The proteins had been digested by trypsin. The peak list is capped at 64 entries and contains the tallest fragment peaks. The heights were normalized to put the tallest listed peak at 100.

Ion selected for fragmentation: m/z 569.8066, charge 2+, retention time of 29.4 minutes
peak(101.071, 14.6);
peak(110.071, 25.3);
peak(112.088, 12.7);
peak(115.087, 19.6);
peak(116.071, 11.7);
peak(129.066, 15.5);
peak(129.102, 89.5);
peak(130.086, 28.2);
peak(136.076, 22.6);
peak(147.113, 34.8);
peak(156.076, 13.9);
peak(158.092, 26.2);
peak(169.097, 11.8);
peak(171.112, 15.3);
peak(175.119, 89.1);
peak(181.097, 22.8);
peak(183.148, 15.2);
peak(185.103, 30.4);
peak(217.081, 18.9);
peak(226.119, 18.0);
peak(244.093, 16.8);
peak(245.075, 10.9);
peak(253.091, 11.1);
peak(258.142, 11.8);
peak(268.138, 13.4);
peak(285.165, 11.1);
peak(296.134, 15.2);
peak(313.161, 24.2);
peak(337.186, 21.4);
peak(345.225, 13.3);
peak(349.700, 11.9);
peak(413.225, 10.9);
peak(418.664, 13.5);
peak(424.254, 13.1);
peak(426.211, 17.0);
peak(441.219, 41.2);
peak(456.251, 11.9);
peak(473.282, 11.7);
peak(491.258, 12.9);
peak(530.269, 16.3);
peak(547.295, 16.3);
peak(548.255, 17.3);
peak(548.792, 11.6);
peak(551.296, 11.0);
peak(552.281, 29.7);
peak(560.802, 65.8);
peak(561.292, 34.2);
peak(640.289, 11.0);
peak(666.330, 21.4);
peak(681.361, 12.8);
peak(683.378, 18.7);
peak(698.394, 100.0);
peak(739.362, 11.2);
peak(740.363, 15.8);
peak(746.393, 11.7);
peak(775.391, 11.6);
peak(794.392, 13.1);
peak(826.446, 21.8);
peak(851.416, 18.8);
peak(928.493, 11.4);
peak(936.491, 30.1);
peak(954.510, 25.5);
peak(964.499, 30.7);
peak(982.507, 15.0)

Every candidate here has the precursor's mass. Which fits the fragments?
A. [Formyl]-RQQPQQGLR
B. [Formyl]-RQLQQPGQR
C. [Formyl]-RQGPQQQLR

The answer is A, [Formyl]-RQQPQQGLR. The matched b and y ions number 15 for A, 6 for B and 8 for C.

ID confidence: good, 85%
Explained peaks:
698.394: y6
175.119: y1
560.802: p-H2O^2+
441.219: b3
561.292: p-NH3^2+
964.499: b8
185.103: b1
158.092: y1-NH3
954.510: y8
313.161: b2
826.446: y7
666.330: b5
851.416: b7
226.119: internal-QP
426.211: b7^2+
171.112: internal-GL
296.134: b2-NH3
101.071: Q immonium
345.225: y3
794.392: b6
681.361: y6-NH3
112.088: R-NH3 immonium
349.700: y6^2+
456.251: y4-NH3
473.282: y4
285.165: a2
413.225: a3